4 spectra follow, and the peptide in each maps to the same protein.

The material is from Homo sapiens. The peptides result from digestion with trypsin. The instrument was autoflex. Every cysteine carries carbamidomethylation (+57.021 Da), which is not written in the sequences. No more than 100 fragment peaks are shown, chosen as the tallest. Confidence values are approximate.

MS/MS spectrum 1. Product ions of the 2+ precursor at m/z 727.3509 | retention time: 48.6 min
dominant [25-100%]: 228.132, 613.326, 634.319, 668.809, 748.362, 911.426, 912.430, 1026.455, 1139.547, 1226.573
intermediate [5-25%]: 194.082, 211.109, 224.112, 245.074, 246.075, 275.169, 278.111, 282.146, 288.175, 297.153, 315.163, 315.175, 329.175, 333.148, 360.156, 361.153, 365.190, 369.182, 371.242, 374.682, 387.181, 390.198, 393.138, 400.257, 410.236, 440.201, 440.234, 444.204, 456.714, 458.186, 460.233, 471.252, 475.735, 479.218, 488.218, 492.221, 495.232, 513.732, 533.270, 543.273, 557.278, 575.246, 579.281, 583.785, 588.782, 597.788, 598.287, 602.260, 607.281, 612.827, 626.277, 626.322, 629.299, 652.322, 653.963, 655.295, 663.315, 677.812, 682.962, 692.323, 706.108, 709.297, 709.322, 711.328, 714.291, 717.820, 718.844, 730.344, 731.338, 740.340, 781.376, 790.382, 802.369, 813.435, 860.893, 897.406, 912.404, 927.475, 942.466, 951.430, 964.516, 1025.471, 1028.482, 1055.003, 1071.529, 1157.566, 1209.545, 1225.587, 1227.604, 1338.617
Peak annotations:
m/z 275.169: y2 +QK
m/z 390.198: y3 +D
m/z 634.319: y5 +PF
m/z 748.362: y6 +N
m/z 374.682: y6++
m/z 911.426: y7 +Y
m/z 1026.455: y8 +N[+0.9840]
m/z 513.732: y8++
m/z 1139.547: y9 +I
m/z 1226.573: y10 +S
m/z 677.812: y11++ +Q
m/z 228.132: b2 +VQ
m/z 315.163: b3 +S
m/z 543.273: b5 +IN[+0.9840]
m/z 730.344: y6-H2O
m/z 731.338: y6-NH3
m/z 1209.545: y10-NH3
m/z 668.809: y11-H2O++
m/z 211.109: b2-NH3
m/z 297.153: b3-H2O
m/z 410.236: b4-H2O
m/z 802.369: b7-H2O
m/z 718.844: prec-NH3++
m/z 278.111: internal-YN
m/z 360.156: internal-PFD
m/z 393.138: internal-N[+0.9840]YN
m/z 912.430: y7 M+1
Possible peptides:
* VQSIN[+0.9840]YNPFDQK | very strong

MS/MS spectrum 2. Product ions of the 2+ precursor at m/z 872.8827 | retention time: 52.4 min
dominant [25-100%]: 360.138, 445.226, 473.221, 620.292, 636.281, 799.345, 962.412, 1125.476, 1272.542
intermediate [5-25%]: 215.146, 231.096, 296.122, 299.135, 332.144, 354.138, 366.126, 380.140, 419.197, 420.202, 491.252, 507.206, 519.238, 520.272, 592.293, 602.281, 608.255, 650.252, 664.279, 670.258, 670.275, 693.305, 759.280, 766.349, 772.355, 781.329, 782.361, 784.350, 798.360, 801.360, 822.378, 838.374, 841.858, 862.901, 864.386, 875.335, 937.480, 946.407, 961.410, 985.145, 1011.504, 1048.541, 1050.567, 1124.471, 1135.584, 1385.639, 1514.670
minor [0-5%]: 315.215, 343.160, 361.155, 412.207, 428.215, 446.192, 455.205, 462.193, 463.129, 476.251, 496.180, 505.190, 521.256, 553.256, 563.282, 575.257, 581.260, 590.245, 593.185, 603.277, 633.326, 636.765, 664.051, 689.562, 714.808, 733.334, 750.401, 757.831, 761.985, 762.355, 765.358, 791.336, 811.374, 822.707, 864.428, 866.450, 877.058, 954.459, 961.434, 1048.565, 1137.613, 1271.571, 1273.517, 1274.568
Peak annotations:
m/z 420.202: y4
m/z 521.256: y5 +T
m/z 636.281: y6 +D
m/z 799.345: y7 +Y
m/z 962.412: y8 +Y
m/z 1125.476: y9 +Y
m/z 1272.542: y10 +F
m/z 636.765: y10++
m/z 1385.639: y11 +I
m/z 693.305: y11++
m/z 1514.670: y12 +E
m/z 757.831: y12++
m/z 231.096: b2 +TE
m/z 360.138: b3 +E
m/z 473.221: b4 +I
m/z 620.292: b5 +F
m/z 946.407: b7 +YY
m/z 781.329: y7-H2O
m/z 455.205: b4-H2O
m/z 602.281: b5-H2O
m/z 765.358: b6-H2O
m/z 332.144: a3
m/z 445.226: a4
m/z 592.293: a5
m/z 864.386: prec-NH3++
m/z 380.140: internal-YDT
Possible peptides:
* TEEIFYYYDTN[+0.9840]TGK | strong

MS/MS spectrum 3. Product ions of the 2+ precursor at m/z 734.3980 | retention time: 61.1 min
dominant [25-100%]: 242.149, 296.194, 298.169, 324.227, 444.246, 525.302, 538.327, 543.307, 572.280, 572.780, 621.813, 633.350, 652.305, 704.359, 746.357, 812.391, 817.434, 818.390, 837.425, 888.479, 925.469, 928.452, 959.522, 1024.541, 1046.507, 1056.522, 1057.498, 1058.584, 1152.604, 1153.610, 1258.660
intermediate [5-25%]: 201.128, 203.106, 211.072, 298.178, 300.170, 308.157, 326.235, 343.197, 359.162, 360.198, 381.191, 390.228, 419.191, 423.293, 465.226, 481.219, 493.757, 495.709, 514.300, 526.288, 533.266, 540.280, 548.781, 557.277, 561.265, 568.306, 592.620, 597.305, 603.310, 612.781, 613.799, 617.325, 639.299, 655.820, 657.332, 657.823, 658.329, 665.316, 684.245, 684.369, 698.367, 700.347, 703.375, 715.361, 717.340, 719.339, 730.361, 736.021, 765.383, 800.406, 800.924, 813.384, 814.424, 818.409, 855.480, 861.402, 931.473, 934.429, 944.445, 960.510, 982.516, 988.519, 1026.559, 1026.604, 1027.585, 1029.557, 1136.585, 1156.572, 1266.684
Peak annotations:
m/z 597.305: y4
m/z 812.391: y6 +NT
m/z 925.469: y7 +L
m/z 1024.541: y8 +V
m/z 1152.604: y9 +Q
m/z 633.350: y10++ +L
m/z 203.106: b2 +TT
m/z 444.246: b4 +LQ
m/z 543.307: b5 +V
m/z 298.178: b3-H2O
m/z 525.302: b5-H2O
m/z 526.288: b5-NH3
m/z 343.197: internal-TLQ
m/z 1153.610: y9 M+1
Possible peptides:
* TTLQVLNTWYTK | very strong

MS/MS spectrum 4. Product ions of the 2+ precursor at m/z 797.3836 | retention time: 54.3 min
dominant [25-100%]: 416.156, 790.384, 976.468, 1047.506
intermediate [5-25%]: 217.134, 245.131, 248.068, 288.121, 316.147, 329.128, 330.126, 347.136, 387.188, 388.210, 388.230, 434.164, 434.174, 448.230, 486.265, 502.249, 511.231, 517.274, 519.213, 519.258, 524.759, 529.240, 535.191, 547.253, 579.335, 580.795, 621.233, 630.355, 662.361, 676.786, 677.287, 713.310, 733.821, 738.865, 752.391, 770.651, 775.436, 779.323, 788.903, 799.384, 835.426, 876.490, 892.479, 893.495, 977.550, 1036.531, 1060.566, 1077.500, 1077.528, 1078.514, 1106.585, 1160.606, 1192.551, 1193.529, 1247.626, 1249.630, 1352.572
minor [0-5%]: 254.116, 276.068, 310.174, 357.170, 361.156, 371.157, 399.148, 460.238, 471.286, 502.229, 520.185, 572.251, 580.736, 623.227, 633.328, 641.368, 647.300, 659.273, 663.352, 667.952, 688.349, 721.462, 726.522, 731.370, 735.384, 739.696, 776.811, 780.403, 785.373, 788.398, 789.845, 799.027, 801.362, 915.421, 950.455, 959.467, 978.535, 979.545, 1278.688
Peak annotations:
m/z 486.265: y4
m/z 633.328: y5 +F
m/z 835.426: y7 +TT
m/z 950.455: y8 +D
m/z 1047.506: y9 +P
m/z 1160.606: y10 +L
m/z 580.795: y10++
m/z 1247.626: y11 +S
m/z 248.068: b2 +CS
m/z 347.136: b3 +V
m/z 434.174: b4 +S
m/z 547.253: b5 +L
m/z 329.128: b3-H2O
m/z 416.156: b4-H2O
m/z 529.240: b5-H2O
m/z 519.258: a5
Possible peptides:
* CSVSLPDTTFPVDR | very strong

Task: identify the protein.
Olfactomedin-4 (OLFM4, Q6UX06).

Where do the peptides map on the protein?
CSVSLPDTTFPVDR (85-98), TTLQVLNTWYTK (413-424), TEEIFYYYDTNTGK (450-463), VQSINYNPFDQK (478-489).

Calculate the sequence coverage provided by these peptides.
Coverage = 52/510 residues = 10%.